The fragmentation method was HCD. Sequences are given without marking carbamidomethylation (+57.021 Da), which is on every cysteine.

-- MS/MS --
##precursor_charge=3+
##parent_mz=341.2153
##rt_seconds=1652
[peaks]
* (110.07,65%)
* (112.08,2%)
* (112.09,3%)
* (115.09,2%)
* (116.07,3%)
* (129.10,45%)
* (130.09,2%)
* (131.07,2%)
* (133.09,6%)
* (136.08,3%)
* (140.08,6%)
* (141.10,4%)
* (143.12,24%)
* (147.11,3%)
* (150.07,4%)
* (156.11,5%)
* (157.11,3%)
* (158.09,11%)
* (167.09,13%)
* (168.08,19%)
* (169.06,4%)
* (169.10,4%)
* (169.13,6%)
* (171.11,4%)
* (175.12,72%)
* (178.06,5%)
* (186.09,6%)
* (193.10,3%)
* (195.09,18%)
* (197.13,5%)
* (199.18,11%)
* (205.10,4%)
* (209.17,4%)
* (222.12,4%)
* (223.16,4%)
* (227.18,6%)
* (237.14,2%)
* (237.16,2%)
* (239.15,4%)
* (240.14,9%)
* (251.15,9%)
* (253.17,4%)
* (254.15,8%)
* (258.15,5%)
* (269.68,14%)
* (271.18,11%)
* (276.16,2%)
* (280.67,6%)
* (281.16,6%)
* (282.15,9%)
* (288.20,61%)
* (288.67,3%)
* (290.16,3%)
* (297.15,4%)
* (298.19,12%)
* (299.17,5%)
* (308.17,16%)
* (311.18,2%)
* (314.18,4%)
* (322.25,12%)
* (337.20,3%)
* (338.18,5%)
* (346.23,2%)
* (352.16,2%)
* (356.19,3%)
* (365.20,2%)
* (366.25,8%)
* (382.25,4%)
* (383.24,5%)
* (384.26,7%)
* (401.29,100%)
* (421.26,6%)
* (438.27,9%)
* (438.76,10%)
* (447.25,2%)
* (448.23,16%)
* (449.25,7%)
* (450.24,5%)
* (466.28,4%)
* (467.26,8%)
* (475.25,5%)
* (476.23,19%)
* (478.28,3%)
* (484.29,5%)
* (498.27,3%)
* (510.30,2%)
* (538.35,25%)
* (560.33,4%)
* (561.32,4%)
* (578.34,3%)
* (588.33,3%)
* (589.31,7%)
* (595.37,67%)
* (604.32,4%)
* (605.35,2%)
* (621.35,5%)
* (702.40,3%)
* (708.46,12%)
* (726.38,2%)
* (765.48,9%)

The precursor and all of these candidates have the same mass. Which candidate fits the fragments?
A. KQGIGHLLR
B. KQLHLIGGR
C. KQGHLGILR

A fits best.

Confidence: near certain, 99%
Assigned peaks: y(3)+ at 401.29, y(1)+ at 175.12, y(5)+ at 595.37, immonium H at 110.07, y(2)+ at 288.20, y(4)+ at 538.35, internal-GI-CO at 143.12, internal-GH at 195.09, internal-IGH at 308.17, y(4)++ at 269.68, internal-GH-CO at 167.09, y(5)++ at 298.19, y(6)+ at 708.46, y(1)-NH3+ at 158.09, y(2)-NH3+ at 271.18, internal-LL-CO at 199.18, y(8)-NH3++ at 438.76, internal-HL at 251.15, y(7)+ at 765.48, b(2)-NH3+ at 240.14, b(5)-NH3+ at 467.26, y(3)-NH3+ at 384.26, internal-QG at 186.09, internal-LL at 227.18, internal-IGHL at 421.26, b(6)+ at 621.35, internal-QGI at 299.17, y(7)++ at 383.24, b(5)+ at 484.29, internal-HL-CO at 223.16, internal-GI at 171.11, b(2)-H2O+ at 239.15, b(6)-NH3+ at 604.32, b(3)-NH3+ at 297.15, b(5)-H2O+ at 466.28, b(3)+ at 314.18, y(5)-NH3+ at 578.34, immonium R-NH3 at 112.09, internal-QGIG at 356.19, y(1)-H2O+ at 157.11, b(6)++ at 311.18, internal-GIGH at 365.20